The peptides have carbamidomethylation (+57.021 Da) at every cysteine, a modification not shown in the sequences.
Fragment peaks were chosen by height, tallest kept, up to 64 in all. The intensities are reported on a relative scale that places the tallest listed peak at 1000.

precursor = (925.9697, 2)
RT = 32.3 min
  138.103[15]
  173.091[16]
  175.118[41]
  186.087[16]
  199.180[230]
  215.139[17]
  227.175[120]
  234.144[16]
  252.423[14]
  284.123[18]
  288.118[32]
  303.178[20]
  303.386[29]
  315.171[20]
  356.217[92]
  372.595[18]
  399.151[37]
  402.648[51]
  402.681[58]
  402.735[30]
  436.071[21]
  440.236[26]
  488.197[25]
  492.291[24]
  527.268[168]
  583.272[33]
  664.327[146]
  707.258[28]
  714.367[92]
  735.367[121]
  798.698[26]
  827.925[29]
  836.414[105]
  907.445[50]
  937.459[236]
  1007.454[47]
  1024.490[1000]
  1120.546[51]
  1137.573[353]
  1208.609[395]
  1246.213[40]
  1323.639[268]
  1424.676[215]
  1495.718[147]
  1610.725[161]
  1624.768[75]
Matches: {"IIEATDAISTTAHSHQR": "99%"}
Mods: none; Error: -1.8 ppm; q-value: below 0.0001; Measured neutral mass: 1849.925 Da
Assigned peaks: 173.091 = AT internal | 175.118 = y1 | 199.180 = a2 | 227.175 = b2 | 288.118 = ATD internal | 303.178 = y2 | 356.217 = b3 | 440.236 = y3 | 527.268 = y4 | 664.327 = y5 | 714.367 = b7 | 735.367 = y6 | 836.414 = y7 | 937.459 = y8 | 1024.490 = y9 | 1120.546 = y10-NH3 | 1137.573 = y10 | 1208.609 = y11 | 1323.639 = y12 | 1424.676 = y13 | 1495.718 = y14 | 1624.768 = y15

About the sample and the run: Organism of origin: Schistosoma mansoni. Enzyme used for proteolysis: trypsin. Instrument = Q Exactive HF.